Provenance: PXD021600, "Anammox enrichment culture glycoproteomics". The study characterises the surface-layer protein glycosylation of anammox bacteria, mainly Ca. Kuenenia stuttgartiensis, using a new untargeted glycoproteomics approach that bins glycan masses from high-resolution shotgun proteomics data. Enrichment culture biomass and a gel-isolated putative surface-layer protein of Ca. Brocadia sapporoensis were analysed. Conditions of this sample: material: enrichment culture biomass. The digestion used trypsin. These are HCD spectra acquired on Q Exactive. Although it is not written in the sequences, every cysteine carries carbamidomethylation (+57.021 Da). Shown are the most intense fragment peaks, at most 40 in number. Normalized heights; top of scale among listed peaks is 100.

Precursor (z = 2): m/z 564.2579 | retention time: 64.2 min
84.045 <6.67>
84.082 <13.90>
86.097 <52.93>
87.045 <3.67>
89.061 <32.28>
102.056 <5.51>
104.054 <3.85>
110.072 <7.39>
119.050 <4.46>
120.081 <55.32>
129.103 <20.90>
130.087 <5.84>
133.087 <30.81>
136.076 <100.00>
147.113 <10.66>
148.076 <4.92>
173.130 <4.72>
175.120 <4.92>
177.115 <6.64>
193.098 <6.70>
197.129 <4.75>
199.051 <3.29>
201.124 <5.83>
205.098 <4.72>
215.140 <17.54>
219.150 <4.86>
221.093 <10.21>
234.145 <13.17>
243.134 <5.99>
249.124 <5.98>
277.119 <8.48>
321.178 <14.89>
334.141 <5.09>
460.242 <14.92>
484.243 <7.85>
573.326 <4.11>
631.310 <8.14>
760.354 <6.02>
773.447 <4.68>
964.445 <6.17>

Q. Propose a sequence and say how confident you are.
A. YGFEFYSSK
Conf.: 0.99

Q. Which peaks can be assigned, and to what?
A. 147.11 y1, 234.15 y2, 321.18 y3, 484.24 y4, 631.31 y5, 760.35 y6, 964.45 y8, 221.09 b2, 129.10 y1-H2O, 130.09 y1-NH3, 193.10 a2, 205.10 internal-GF, 249.12 internal-FE-CO, 277.12 internal-FE, 334.14 internal-GFE, 84.05 immonium E-H2O, 84.08 immonium K-NH3, 102.06 immonium E, 120.08 immonium F, 136.08 immonium Y

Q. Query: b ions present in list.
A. b2.

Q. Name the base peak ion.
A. m/z 136.076 is immonium Y: the immonium ion of tyrosine.

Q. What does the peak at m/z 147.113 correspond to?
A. You are looking at y1 at m/z 147.113, which corresponds to the last residue (K), charge 1+.